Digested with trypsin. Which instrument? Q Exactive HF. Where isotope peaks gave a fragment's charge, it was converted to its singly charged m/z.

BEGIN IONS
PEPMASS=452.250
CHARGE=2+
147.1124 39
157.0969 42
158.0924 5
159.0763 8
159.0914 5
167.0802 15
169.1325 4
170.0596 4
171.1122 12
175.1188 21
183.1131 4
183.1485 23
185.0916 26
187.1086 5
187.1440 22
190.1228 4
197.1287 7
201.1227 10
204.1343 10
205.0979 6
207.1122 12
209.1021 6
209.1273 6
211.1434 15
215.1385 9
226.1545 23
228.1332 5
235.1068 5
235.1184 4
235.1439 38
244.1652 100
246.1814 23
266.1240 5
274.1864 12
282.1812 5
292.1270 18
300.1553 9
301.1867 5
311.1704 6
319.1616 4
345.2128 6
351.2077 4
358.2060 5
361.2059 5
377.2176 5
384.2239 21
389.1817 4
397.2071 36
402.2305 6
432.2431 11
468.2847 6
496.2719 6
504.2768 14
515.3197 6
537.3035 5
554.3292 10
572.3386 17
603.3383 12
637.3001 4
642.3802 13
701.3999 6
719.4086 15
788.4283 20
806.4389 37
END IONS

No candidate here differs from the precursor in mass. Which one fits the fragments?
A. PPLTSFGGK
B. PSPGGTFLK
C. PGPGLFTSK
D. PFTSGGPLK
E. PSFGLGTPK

Option E: PSFGLGTPK.

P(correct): 0.99
Annotated peaks: 147.1124 = y1 | 157.0969 = a2 | 159.0763 = int GT | 167.0802 = b2-H2O | 171.1122 = int GL | 185.0916 = b2 | 205.0979 = int FG | 207.1122 = int SF-CO | 226.1545 = y2-H2O | 228.1332 = int GLG | 235.1068 = int SF | 244.1652 = y2 | 292.1270 = int SFG | 345.2128 = y3 | 384.2239 = y4-H2O | 389.1817 = b4 | 402.2305 = y4 | 515.3197 = y5 | 554.3292 = y6-H2O | 572.3386 = y6 | 701.3999 = y7-H2O | 719.4086 = y7 | 788.4283 = y8-H2O | 806.4389 = y8